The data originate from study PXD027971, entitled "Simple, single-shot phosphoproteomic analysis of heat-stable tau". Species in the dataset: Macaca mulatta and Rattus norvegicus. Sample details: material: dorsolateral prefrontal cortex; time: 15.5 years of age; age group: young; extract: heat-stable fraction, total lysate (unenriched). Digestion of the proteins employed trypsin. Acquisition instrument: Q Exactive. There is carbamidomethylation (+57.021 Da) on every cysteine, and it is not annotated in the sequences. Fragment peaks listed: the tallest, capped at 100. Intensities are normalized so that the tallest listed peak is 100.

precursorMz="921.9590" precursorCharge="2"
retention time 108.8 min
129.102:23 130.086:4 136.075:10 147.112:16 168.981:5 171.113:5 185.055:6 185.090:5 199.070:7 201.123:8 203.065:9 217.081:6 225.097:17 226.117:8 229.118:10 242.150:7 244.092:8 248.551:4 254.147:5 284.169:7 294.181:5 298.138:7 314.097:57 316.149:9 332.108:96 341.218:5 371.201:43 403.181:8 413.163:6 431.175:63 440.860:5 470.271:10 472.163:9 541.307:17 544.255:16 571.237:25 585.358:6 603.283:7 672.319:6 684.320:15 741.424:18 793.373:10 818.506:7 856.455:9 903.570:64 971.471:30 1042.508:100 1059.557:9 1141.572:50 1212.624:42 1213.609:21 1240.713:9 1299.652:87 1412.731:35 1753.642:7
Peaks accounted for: y1+ +K at 147.112; y2+ +H at 284.169; y3+ +S at 371.201; y4+ +V at 470.271; y5+ +A at 541.307; y7+ +SL at 741.424; y8+ +D at 856.455; y9+ +D at 971.471; y10+ +A at 1042.508; y11+ +V at 1141.572; y12+ +A at 1212.624; y13+ +S at 1299.652; y14+ +L at 1412.731; b2+ +DS at 203.065; b3+ +E at 332.108; b4+ +V at 431.175; b5+ +L at 544.255; y1-H2O+ at 129.102; y1-NH3+ at 130.086; b2-H2O+ at 185.055; b3-H2O+ at 314.097; b4-H2O+ at 413.163; b7-H2O+ at 684.320; a4+ at 403.181; internal-AV at 171.113; internal-SE-H2O at 199.070; internal-LS at 201.123; internal-SE at 217.081; internal-SH at 225.097; internal-EV at 229.118; internal-AVA at 242.150; internal-SEV-H2O at 298.138; internal-SEV at 316.149
Leading candidate: DSEVLSAVADDSLAVSHK
Certainty: 99%
Formula: C77H127N21O31 | Mass error: +1.5 ppm | Cleavages seen: 15 of 17 | Residues whose order the peaks leave open: D1-S2, S12-L13